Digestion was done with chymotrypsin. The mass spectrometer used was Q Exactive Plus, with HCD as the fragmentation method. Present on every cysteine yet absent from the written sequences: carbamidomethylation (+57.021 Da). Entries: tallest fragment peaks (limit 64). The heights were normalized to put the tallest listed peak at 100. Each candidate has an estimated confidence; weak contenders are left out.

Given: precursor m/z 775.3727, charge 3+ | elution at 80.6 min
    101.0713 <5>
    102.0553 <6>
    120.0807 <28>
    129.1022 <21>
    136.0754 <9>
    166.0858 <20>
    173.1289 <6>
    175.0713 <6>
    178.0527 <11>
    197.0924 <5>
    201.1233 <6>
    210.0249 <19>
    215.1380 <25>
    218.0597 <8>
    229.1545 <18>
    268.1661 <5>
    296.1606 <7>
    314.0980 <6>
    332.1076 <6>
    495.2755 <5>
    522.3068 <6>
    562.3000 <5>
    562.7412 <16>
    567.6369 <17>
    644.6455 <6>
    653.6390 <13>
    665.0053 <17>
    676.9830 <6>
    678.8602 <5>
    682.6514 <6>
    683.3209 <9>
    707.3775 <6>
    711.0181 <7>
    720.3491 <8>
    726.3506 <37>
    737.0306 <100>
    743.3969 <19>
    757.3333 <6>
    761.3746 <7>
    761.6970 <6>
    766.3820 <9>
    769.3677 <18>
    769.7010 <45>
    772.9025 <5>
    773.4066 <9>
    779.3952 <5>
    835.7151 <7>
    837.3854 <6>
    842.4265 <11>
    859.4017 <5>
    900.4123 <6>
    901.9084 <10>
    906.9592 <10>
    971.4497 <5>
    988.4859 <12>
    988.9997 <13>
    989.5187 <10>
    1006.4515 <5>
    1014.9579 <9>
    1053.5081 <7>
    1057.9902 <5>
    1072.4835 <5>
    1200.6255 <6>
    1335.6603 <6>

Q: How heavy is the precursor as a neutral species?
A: Mass (neutral) 2323.096 Da, computed as (m/z − 1.00728) × 3.

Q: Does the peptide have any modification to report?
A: No modification to report.

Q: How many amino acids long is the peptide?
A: Residue count: 20.

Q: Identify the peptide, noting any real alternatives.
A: DSEYERMGRGPGPLQERSLF (0.99)

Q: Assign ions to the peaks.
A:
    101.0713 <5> Q immonium
    102.0553 <6> E immonium
    120.0807 <28> F immonium
    129.1022 <21> unassigned
    136.0754 <9> Y immonium
    166.0858 <20> y1
    173.1289 <6> unassigned
    175.0713 <6> a2
    178.0527 <11> unassigned
    197.0924 <5> unassigned
    201.1233 <6> unassigned
    210.0249 <19> unassigned
    215.1380 <25> unassigned
    218.0597 <8> unassigned
    229.1545 <18> unassigned
    268.1661 <5> internal-GPL
    296.1606 <7> unassigned
    314.0980 <6> b3-H2O
    332.1076 <6> b3
    495.2755 <5> y8++
    522.3068 <6> y4
    562.3000 <5> unassigned
    562.7412 <16> b9++
    567.6369 <17> unassigned
    644.6455 <6> unassigned
    653.6390 <13> unassigned
    665.0053 <17> y17+++
    676.9830 <6> unassigned
    678.8602 <5> y12++
    682.6514 <6> unassigned
    683.3209 <9> unassigned
    707.3775 <6> y13++
    711.0181 <7> unassigned
    720.3491 <8> unassigned
    726.3506 <37> unassigned
    737.0306 <100> y19+++
    743.3969 <19> unassigned
    757.3333 <6> unassigned
    761.3746 <7> unassigned
    761.6970 <6> unassigned
    766.3820 <9> unassigned
    769.3677 <18> parent-H2O+++
    769.7010 <45> parent-NH3+++
    772.9025 <5> y14++
    773.4066 <9> unassigned
    779.3952 <5> y6
    835.7151 <7> unassigned
    837.3854 <6> b15++
    842.4265 <11> y15-NH3++
    859.4017 <5> unassigned
    900.4123 <6> unassigned
    901.9084 <10> b16++
    906.9592 <10> y16-NH3++
    971.4497 <5> b17-NH3++
    988.4859 <12> y17-NH3++
    988.9997 <13> unassigned
    989.5187 <10> unassigned
    1006.4515 <5> unassigned
    1014.9579 <9> b18-NH3++
    1053.5081 <7> unassigned
    1057.9902 <5> unassigned
    1072.4835 <5> unassigned
    1200.6255 <6> y11
    1335.6603 <6> unassigned